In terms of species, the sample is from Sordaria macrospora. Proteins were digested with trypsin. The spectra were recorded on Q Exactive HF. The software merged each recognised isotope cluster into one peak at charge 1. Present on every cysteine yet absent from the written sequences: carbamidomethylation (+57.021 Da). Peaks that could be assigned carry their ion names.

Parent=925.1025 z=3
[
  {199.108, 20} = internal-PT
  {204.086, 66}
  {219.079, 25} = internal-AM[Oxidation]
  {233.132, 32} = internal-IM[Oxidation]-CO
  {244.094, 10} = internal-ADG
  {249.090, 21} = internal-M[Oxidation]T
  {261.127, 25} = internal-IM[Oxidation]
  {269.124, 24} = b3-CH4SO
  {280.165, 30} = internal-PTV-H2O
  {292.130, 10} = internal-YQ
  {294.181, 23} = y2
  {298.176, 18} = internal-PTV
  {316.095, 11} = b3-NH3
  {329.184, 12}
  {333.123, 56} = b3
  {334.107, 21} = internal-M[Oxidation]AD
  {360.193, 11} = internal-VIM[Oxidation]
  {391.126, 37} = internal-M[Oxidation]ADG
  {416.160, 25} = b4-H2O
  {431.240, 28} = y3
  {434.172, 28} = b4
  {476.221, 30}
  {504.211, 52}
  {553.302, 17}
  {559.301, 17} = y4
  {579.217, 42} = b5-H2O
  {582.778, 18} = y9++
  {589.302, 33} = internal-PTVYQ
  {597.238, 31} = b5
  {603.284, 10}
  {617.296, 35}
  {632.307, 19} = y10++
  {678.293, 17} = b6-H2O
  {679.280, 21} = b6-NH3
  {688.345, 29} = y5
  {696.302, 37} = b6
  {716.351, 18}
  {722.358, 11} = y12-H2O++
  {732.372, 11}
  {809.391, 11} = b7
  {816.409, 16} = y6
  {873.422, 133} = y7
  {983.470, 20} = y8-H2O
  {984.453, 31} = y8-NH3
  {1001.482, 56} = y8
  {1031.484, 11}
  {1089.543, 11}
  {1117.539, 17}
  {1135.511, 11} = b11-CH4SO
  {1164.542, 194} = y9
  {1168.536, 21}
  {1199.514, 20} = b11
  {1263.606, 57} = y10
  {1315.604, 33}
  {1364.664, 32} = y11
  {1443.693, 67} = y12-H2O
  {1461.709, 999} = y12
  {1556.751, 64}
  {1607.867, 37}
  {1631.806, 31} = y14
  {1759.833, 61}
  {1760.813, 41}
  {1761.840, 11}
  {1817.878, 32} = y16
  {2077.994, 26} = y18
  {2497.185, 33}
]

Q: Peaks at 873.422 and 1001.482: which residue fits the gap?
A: Between the peaks lies a gap of 128.060, matching glutamine (Q), for which the residue mass is 128.059.

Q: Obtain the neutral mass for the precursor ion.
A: Computed: 2772.286 Da. Method: (m/z − 1.00728) × 3.

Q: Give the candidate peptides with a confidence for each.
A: NAM[Oxidation]TYVIM[Oxidation]ADGIPTVYQGQEQHFK, 0.99

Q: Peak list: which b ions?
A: b3, b4, b5, b6, b7 and b11.